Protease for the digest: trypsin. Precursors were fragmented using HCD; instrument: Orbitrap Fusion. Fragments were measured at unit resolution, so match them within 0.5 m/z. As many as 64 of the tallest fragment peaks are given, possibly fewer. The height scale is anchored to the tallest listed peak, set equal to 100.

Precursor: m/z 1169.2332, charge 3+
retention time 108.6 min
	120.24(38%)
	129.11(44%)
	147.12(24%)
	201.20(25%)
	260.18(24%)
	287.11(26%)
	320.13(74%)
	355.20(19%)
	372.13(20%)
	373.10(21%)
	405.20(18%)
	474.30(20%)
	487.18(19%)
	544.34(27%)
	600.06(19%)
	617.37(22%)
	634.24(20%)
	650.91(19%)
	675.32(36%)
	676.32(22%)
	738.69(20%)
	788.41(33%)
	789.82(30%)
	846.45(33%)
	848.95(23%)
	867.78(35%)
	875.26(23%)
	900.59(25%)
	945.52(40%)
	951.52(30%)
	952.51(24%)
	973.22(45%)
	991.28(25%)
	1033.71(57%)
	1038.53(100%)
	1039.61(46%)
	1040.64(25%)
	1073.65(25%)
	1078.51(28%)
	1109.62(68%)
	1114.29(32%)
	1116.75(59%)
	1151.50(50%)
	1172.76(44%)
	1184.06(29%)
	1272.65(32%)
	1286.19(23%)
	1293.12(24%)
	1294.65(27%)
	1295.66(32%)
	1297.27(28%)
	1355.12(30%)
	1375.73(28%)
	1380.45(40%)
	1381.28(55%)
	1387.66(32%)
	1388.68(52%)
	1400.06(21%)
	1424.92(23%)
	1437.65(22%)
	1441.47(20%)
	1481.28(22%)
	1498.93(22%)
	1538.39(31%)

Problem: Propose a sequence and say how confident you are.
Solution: GDFINSLGNDIKPAFGTNQEDYASYIMNGIIK [0.99]

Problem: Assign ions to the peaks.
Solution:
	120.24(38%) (immonium F)
	129.11(44%) (y1-H2O)
	147.12(24%) (y1)
	201.20(25%) (unknown)
	260.18(24%) (y2)
	287.11(26%) (unknown)
	320.13(74%) (b3)
	355.20(19%) (y3-H2O)
	372.13(20%) (unknown)
	373.10(21%) (unknown)
	405.20(18%) (a4)
	474.30(20%) (unknown)
	487.18(19%) (unknown)
	544.34(27%) (y5)
	600.06(19%) (unknown)
	617.37(22%) (unknown)
	634.24(20%) (b6)
	650.91(19%) (unknown)
	675.32(36%) (y6)
	676.32(22%) (unknown)
	738.69(20%) (unknown)
	788.41(33%) (y7)
	789.82(30%) (unknown)
	846.45(33%) (unknown)
	848.95(23%) (unknown)
	867.78(35%) (unknown)
	875.26(23%) (unknown)
	900.59(25%) (unknown)
	945.52(40%) (unknown)
	951.52(30%) (y8)
	952.51(24%) (unknown)
	973.22(45%) (unknown)
	991.28(25%) (unknown)
	1033.71(57%) (unknown)
	1038.53(100%) (y9)
	1039.61(46%) (y9 iso1)
	1040.64(25%) (unknown)
	1073.65(25%) (unknown)
	1078.51(28%) (unknown)
	1109.62(68%) (y10)
	1114.29(32%) (unknown)
	1116.75(59%) (y20++)
	1151.50(50%) (unknown)
	1172.76(44%) (unknown)
	1184.06(29%) (unknown)
	1272.65(32%) (y11)
	1286.19(23%) (unknown)
	1293.12(24%) (unknown)
	1294.65(27%) (y23++)
	1295.66(32%) (unknown)
	1297.27(28%) (unknown)
	1355.12(30%) (unknown)
	1375.73(28%) (unknown)
	1380.45(40%) (y25++)
	1381.28(55%) (unknown)
	1387.66(32%) (y12)
	1388.68(52%) (unknown)
	1400.06(21%) (unknown)
	1424.92(23%) (unknown)
	1437.65(22%) (unknown)
	1441.47(20%) (unknown)
	1481.28(22%) (unknown)
	1498.93(22%) (unknown)
	1538.39(31%) (unknown)

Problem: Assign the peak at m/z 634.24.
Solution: Peak m/z 634.24 -> b6: the first 6 residues (GDFINS), charge 1+.

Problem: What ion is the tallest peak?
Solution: It is y9 at m/z 1038.53: the last 9 residues (SYIMNGIIK), charge 1+.

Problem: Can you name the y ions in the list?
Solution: y1, y2, y5, y6, y7, y8, y9, y10, y11, y12, y20, y23 and y25.